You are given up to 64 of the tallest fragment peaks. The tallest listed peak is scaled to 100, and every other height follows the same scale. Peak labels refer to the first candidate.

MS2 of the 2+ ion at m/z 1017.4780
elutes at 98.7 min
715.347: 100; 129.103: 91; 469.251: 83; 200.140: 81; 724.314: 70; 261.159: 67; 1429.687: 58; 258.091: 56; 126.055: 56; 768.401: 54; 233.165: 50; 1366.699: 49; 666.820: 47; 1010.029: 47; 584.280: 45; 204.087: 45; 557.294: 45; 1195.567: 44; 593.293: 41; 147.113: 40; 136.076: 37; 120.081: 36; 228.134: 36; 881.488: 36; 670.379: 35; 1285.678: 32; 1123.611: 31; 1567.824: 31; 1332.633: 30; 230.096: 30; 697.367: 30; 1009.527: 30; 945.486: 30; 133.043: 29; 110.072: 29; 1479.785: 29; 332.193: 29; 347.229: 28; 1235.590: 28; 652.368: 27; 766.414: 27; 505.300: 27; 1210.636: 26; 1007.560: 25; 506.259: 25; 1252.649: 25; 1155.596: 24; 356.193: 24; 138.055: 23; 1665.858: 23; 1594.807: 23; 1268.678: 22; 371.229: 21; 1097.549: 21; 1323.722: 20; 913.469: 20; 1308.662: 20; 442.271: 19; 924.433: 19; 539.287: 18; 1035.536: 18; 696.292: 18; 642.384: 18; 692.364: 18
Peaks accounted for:
ion	m/z
y1	147.113
y6	724.314
y8	924.433
y11	1235.590
y12	1332.633
y12++	666.820
y13	1429.687
y13++	715.347
b2	261.159
y1-H2O	129.103
a2	233.165
int PPPVD	506.259
int PPPVDS	593.293
Imm-F	120.081
Imm-C(cam)	133.043
Imm-Y	136.076
Proposed sequence: FLSPC(cam)PPPVDSIPDDYSK - fairly high, 90%
Modified residues: carbamidomethylation on C5 | Elemental formula: C92H136N20O30S | Precursor error: -1.8 ppm | Backbone bonds with an ion: 7 of 17 | From protein: Eukaryotic translation initiation factor 3 subunit L (GEV33_012989, A0A8J6H868) | Protein positions: 391-408

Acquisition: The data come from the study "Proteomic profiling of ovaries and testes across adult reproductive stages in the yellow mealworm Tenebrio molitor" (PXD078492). The sample comes from Tenebrio molitor. Conditions of this sample: material: ovary; time: 1 days post-eclosion. Digestion protease: trypsin. Spectra from Q Exactive HF, fragmentation method HCD.